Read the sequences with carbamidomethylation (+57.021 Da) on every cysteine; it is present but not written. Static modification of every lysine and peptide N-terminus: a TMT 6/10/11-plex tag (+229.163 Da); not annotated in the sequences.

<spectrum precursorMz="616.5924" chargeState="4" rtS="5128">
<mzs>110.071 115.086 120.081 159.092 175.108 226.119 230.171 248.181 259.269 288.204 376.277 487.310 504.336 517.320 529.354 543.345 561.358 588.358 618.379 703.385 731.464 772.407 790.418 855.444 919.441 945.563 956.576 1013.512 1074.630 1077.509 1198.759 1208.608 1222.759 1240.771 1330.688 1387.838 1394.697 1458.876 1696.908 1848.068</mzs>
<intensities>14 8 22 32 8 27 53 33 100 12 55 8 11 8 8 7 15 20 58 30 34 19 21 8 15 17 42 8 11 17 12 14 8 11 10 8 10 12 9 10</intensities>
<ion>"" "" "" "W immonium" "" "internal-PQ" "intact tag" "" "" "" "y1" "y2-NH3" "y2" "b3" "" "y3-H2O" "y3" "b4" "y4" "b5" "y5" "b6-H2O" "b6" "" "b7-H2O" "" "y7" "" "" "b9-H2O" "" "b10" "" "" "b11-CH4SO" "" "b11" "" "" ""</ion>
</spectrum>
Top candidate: ISSADSM[Oxidation]ASLWIPQLGGQK
ID confidence: probable, 90%
Alternatives: none close
Calculated monoisotopic mass: 2462.3245 Da
Share of listed intensity explained: 61%
Bonds covered: 12 of 18
From protein: Quinol oxidase subunit 2 (qoxA, P34957)
Location: 169-187

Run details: The sample was prepared from Bacillus subtilis PY79. The protease here was trypsin. Spectra were acquired on Orbitrap Fusion.